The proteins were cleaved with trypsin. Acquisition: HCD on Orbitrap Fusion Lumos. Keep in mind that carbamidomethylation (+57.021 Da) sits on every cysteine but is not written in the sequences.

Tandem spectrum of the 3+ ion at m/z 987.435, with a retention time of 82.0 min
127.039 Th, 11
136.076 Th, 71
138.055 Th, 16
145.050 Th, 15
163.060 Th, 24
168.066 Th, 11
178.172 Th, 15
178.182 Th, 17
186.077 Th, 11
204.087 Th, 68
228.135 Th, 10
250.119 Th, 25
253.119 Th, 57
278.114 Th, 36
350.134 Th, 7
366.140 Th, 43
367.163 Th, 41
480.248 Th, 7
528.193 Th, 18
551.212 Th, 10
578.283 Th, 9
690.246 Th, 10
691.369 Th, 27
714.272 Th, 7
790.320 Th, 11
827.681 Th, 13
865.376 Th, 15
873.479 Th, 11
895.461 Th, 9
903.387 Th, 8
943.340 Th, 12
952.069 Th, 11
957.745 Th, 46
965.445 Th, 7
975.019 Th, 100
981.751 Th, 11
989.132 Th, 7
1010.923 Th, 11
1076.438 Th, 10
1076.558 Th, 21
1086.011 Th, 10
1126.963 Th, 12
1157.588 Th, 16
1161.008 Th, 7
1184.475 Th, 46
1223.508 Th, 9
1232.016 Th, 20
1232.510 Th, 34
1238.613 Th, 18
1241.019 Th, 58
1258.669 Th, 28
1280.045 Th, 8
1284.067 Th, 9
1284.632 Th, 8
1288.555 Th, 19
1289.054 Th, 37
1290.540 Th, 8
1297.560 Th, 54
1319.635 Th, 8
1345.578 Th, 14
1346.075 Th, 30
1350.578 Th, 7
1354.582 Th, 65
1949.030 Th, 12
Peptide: GTNDYYNDPNGNHLTESQMTDLINYA
Conf.: probable
Modified residues: none
Intensity explained: 50%
Cleavages seen: 10 of 25
Residues whose order the peaks leave open: G1-Y5, N7-D8, P9-Q18, Y25-A26
Annotation:
ion	m/z
immonium Y	136.076
b24++	1354.582
b22++	1241.019
y2	253.119
b23++	1297.560
b21++	1184.475
y3	367.163
b23-NH3++	1289.054
internal YN	278.114
b22-NH3++	1232.510
b24-NH3++	1346.075
internal YN-CO	250.119
b22-H2O++	1232.016
b23-H2O++	1288.555
b24-H2O++	1345.578
b20++	1126.963
b8	943.340
precursor-NH3+++	981.751
b18++	1010.923
b19++	1076.438
b5	551.212
internal IN	228.135
y4	480.248
b6	714.272
y3-NH3	350.134